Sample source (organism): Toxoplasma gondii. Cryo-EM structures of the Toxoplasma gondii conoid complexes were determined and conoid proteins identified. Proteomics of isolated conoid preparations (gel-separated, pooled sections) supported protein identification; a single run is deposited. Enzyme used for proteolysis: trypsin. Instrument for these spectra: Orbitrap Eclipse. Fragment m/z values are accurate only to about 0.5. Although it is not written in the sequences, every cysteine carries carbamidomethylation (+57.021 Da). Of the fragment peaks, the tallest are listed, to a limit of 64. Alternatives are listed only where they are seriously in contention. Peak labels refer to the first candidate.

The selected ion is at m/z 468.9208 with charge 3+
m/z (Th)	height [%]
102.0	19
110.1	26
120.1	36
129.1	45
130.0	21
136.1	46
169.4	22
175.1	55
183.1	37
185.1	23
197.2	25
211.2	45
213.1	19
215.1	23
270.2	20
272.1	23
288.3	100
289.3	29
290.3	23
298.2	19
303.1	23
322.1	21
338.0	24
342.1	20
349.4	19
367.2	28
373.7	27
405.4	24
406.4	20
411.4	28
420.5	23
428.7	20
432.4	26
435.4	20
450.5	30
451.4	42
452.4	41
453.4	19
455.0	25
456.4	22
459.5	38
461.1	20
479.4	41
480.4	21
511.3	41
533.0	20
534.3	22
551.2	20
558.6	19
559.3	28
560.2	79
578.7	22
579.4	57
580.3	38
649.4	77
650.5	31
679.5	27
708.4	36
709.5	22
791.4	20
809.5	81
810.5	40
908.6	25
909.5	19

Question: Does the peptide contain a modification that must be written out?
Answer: No modifications to list.

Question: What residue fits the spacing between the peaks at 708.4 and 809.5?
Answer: The step is 101.1; threonine (T) has residue mass 101.0 and matches it.

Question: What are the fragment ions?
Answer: 303.1: y2 | 432.4: y3 | 579.4: y4 | 708.4: y5 | 809.5: y6 | 405.4: y6 2+ | 908.6: y7 | 455.0: y7 2+ | 511.3: y8 2+ | 560.2: y9 2+ | 349.4: b7 2+ | 129.1: y1-H2O | 270.2: b3-NH3 | 367.2: b4-NH3 | 479.4: b5-H2O | 679.5: b7-H2O | 120.1: F immonium | 709.5: y5 isotope | 810.5: y6 isotope

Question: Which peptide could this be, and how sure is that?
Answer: QGTPLVTEFERK
Reliability: high

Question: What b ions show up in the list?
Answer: b7.

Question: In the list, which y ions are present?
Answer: y2, y3, y4, y5, y6, y7, y8 and y9.